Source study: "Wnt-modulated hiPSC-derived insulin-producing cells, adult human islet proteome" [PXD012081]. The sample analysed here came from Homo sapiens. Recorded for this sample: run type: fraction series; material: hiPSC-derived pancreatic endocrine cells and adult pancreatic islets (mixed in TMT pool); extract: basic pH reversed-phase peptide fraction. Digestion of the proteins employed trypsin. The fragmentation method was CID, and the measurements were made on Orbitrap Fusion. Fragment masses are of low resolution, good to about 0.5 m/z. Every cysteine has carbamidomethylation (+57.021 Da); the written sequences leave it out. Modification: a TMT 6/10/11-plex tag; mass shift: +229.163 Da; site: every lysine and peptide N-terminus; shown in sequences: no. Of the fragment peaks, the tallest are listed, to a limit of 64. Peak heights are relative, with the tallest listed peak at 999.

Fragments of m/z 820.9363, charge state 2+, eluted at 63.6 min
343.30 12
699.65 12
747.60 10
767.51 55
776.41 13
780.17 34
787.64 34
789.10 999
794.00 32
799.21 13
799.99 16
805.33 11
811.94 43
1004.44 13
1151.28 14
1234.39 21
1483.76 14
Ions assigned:
* 811.94 = parent-H2O++
Sequence: LM[Oxidation]FSSVNSNLQR (prob. 90%)
Modifications: oxidation on M2; Chemical formula: C67[13C]4H118N19[15N]O22S; Calculated mass: 1639.8555 Da; Bond coverage: 0 of 11; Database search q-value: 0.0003; Order not shown by the fragments: L1-R12